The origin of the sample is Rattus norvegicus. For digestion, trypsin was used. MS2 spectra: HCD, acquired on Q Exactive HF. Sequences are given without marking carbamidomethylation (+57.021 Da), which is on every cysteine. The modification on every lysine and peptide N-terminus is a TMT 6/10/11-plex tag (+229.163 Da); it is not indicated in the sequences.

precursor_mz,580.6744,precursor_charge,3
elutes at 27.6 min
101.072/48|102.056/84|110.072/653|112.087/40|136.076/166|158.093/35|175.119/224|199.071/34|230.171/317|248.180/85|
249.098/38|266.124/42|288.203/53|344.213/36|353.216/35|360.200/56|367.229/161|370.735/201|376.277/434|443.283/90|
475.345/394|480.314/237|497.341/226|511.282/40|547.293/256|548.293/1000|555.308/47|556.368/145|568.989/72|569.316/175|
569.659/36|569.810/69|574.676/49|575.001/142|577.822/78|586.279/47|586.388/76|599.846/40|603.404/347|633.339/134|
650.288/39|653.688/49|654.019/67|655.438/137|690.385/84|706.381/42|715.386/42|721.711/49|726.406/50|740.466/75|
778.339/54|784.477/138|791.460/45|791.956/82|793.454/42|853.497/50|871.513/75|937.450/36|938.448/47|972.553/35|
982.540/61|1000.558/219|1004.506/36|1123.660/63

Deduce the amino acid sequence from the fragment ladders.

The precursor ion at m/z 580.6744 carries charge 3+, so its neutral mass is 1739.001 Da.

With water plus a proton (19.018) as the starting point, the y ladder from the C-terminus reads:
y1 376.277: +357.259 = K(+229.16)
y2 475.345: +99.068 = V
y3 603.404: +128.059 = Q
y4 740.466: +137.062 = H
Remainder from the last y ion to MH+: 999.54 = an unread stretch

Take a proton (1.007) as the start and read the b series from the N-terminus:
b1 344.213: +343.206 = N with the terminal +229.16
b2 443.283: +99.070 = V
b3 556.368: +113.085 = L/I
b4 655.438: +99.070 = V
b5 784.477: +129.039 = E
b6 871.513: +87.036 = S
b7 1000.558: +129.045 = E

The match is the peptide NVLVESEHQVK. Its calculated mass is 1738.998 Da. The steps do not tell L from I, so the letters chosen there are not shown by the ladders.

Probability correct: 99%
Peak assignments:
* 101.072 = Q immonium
* 102.056 = E immonium
* 110.072 = H immonium
* 230.171 = cleaved tag
* 266.124 = internal HQ
* 344.213 = b1
* 370.735 = y4++
* 376.277 = y1
* 443.283 = b2
* 475.345 = y2
* 556.368 = b3
* 569.316 = b8++
* 574.676 = precursor-H2O+++
* 575.001 = precursor-NH3+++
* 603.404 = y3
* 633.339 = b9++
* 655.438 = b4
* 690.385 = y10-NH3++
* 740.466 = y4
* 784.477 = b5
* 853.497 = b6-H2O
* 871.513 = b6
* 972.553 = a7
* 982.540 = b7-H2O
* 1000.558 = b7